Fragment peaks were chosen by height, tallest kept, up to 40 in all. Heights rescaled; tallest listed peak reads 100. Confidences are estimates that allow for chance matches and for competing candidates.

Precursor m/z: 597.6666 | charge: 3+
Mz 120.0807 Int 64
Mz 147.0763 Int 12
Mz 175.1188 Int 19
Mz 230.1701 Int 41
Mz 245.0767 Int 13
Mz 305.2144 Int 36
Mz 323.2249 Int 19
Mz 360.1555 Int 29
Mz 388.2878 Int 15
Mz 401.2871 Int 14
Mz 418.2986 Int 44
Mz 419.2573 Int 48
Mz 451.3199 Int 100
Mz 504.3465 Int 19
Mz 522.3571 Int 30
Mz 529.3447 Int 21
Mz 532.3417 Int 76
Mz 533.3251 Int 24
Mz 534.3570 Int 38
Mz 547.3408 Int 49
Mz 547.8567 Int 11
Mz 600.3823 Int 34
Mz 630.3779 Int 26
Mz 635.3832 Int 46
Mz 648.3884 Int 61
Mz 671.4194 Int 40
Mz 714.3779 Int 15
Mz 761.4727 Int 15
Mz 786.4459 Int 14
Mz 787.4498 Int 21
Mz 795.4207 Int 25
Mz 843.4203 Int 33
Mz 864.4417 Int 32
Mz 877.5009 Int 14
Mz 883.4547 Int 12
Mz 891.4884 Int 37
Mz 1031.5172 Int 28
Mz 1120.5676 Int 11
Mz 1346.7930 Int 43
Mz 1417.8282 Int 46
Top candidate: (+304.21)-LETLDEDAAQLLR (0.99)
PTMs: a TMTpro tag on the N-terminus
Mass error: +1.9 ppm
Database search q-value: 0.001
From protein: Carbohydrate sulfotransferase 12 (Chst12, Q99LL3)
Position in protein: 347-359
Organism: Mus musculus
Order not fixed by the main ion series: D5-E6
What each peak is:
| m/z | ion |
|---|---|
| 648.3884 | b3 |
| 547.3408 | b2 |
| 418.2986 | b1 |
| 671.4194 | y6 |
| 305.2144 | tag ion |
| 600.3823 | y5 |
| 630.3779 | b3-18 |
| 529.3447 | y4 |
| 175.1188 | y1 |
| 761.4727 | b4 |
| 401.2871 | y3 |
| 786.4459 | y7 |
| 1120.5676 | b7 |

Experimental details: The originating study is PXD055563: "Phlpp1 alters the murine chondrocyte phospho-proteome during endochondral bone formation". The sample was sourced from Mus musculus. Sample details: material: chondrocytes; extract: total protein (unenriched); fraction: 07. Protein cleavage by trypsin. Measurements were performed with Orbitrap Fusion Lumos as the instrument.